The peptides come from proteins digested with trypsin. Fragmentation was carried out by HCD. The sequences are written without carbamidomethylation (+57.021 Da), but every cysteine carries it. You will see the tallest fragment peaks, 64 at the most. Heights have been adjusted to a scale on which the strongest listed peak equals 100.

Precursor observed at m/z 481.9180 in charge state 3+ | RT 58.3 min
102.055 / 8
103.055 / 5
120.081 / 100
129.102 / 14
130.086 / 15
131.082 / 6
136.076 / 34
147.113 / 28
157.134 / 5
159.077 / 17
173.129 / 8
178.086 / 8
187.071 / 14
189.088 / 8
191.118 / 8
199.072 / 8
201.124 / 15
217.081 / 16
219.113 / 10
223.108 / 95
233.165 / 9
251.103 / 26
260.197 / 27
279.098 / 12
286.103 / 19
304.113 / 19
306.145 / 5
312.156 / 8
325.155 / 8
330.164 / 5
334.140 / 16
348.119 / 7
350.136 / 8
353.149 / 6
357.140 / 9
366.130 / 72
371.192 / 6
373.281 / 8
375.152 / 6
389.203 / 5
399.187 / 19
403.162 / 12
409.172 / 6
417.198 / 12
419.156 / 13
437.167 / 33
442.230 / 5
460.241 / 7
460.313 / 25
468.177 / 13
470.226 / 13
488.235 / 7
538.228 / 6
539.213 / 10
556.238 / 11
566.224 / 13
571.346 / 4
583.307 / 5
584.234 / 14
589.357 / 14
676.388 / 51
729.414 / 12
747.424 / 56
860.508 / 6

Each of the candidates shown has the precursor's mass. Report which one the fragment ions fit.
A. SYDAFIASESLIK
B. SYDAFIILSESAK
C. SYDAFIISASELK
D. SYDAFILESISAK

Answer: A (SYDAFIASESLIK).

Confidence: near certain, 99%
Matched peaks:
102.055,imm. E
120.081,imm. F
129.102,y1-H2O
130.086,y1-NH3
131.082,AS-CO internal
136.076,imm. Y
147.113,y1
159.077,AS internal
173.129,SL-CO internal
187.071,DA internal
189.088,SE-CO internal
191.118,AF-CO internal
199.072,SE-H2O internal
201.124,SL internal
217.081,SE internal
219.113,AF internal
223.108,a2
251.103,b2
260.197,y2
279.098,YD internal
286.103,SES-H2O internal
304.113,SES internal
312.156,ESL-H2O internal
330.164,ESL internal
334.140,DAF internal
348.119,b3-H2O
350.136,YDA internal
366.130,b3
373.281,y3
375.152,ASES internal
409.172,a4
417.198,SESL internal
419.156,b4-H2O
437.167,b4
460.313,y4
556.238,a5
566.224,b5-H2O
571.346,y5-H2O
584.234,b5
589.357,y5
676.388,y6
729.414,y7-H2O
747.424,y7
860.508,y8